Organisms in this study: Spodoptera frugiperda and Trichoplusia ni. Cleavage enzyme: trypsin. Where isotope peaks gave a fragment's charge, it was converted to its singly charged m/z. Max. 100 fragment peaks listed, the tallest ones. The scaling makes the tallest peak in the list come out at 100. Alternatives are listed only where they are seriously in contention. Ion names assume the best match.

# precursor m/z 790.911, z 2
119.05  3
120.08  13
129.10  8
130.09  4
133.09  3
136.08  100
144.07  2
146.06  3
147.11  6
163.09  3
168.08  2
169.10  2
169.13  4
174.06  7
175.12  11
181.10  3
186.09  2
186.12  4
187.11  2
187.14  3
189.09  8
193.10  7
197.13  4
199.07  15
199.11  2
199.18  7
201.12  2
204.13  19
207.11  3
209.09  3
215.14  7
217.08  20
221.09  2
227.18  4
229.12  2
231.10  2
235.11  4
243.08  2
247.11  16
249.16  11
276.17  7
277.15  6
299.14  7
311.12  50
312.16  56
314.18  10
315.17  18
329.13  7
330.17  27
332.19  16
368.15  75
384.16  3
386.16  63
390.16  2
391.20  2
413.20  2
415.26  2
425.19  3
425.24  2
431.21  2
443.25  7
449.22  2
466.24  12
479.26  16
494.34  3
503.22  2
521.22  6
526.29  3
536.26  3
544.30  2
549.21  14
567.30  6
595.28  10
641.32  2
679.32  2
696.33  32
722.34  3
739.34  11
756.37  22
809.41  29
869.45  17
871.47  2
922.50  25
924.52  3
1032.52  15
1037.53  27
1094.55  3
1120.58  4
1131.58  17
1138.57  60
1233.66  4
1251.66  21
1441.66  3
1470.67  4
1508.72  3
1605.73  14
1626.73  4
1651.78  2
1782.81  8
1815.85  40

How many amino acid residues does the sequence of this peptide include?
Residue count: 13.

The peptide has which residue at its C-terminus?
Arginine, R.

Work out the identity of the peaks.
175.12 y1 +R, 276.17 y2 +T, 466.24 y3 +W[Trp->Kynurenin], 595.28 y4 +E, 696.33 y5 +T, 809.41 y6 +L, 922.50 y7 +L, 1037.53 y8 +D, 1138.57 y9 +T, 1251.66 y10 +L, 217.08 b2 +DT, 330.17 b3 +L, 443.25 b4 +L, 544.30 b5 +T, 449.22 y3-NH3, 199.07 b2-H2O, 312.16 b3-H2O, 425.24 b4-H2O, 526.29 b5-H2O, 641.32 b6-H2O, 189.09 a2

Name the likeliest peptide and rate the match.
DTLLTDLLTEW[Trp->Kynurenin]TR (fairly high)

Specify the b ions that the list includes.
b2, b3, b4 and b5.

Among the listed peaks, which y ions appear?
y1, y2, y3, y4, y5, y6, y7, y8, y9 and y10.

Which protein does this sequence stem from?
SFRICE_000567 (SFRICE_000567, A0A2H1VMR4, Spodoptera frugiperda), residues 255 to 267; number of other genes with the same peptide: 1.

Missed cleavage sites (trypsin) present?
No missed sites.